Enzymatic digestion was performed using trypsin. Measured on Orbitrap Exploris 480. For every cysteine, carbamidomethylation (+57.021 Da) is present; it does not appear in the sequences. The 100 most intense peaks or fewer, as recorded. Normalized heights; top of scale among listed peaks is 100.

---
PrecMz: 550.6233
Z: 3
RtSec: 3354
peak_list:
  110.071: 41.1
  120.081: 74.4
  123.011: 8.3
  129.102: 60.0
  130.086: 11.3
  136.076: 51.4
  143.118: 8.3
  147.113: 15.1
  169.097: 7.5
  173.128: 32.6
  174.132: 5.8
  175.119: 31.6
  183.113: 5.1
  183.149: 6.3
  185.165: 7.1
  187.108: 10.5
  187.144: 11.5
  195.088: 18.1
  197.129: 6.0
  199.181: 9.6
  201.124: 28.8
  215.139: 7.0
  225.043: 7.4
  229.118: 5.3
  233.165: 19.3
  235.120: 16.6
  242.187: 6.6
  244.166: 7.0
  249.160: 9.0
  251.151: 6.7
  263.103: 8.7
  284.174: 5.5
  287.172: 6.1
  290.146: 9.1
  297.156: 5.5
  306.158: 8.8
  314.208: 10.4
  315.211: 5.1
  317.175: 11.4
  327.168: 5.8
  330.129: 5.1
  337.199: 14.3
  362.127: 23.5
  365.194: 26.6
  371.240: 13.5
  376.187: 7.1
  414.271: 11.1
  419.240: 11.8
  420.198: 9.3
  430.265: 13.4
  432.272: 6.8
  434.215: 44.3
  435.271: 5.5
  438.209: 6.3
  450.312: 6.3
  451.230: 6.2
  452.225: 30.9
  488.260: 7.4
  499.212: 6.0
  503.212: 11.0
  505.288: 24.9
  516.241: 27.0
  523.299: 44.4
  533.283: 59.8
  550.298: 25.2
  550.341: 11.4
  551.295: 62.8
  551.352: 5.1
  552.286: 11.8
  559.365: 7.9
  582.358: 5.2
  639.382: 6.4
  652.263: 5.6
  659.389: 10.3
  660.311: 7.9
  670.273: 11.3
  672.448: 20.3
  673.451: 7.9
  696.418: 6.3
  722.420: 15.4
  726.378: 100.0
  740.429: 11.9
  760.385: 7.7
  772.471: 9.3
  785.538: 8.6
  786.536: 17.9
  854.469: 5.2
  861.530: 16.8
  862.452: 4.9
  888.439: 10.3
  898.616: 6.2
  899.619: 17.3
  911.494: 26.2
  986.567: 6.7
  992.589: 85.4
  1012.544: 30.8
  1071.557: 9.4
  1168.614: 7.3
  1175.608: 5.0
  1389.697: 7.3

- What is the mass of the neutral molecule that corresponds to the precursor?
  1648.848 Da, calculated as (m/z − 1.00728) × 3.

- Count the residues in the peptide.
  Length: 14 residues.

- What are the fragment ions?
  y1 at 175.119, y2 at 290.146, y4 at 516.241, y6 at 726.378, y7 at 854.469, y8 at 911.494, y9 at 1012.544, y10 at 1175.608, y12 at 1389.697, b3 at 376.187, y4-NH3 at 499.212, y5-H2O²⁺ at 306.158, a2 at 233.165, int TGK at 287.172, immonium F at 120.081, immonium Y at 136.076

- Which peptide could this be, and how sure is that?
  IFDVYTGKPIPEDR [almost certain, 99%]

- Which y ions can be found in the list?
  y1, y2, y4, y6, y7, y8, y9, y10 and y12.

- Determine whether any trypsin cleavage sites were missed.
  Zero.

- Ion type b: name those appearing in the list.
  b3.

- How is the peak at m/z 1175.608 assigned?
  The peak at m/z 1175.608 is y10: the last 10 residues (YTGKPIPEDR), charge 1+.